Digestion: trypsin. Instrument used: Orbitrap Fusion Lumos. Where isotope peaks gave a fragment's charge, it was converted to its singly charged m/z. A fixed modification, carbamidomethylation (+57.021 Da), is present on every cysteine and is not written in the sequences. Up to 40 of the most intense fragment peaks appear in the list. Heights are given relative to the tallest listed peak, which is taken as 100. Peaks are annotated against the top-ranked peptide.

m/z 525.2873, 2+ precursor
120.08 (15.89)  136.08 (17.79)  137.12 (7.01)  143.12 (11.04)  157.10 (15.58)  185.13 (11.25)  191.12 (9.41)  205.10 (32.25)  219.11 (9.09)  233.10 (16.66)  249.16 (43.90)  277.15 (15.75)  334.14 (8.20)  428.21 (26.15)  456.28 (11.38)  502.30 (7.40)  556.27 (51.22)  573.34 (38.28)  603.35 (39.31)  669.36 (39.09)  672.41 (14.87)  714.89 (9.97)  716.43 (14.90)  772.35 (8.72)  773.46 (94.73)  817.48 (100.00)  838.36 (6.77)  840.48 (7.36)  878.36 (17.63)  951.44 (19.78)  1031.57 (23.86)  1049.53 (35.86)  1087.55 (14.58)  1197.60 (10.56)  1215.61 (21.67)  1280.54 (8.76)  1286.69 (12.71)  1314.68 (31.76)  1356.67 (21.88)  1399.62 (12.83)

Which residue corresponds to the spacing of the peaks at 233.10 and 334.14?
That is a gap of 101.04, so it matches threonine (T) (residue mass 101.05).

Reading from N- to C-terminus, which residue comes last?
R, arginine.

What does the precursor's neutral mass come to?
Applying (m/z − 1.00728) × 2 yields 1048.560 Da.

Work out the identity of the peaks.
185.13 is y1; 456.28 is y4; 603.35 is y5; 716.43 is y6; 817.48 is y7; 233.10 is b2; 334.14 is b3; 205.10 is a2; 120.08 is imm(F)

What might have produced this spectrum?
TMTLFSALR(+10)
Confidence: near certain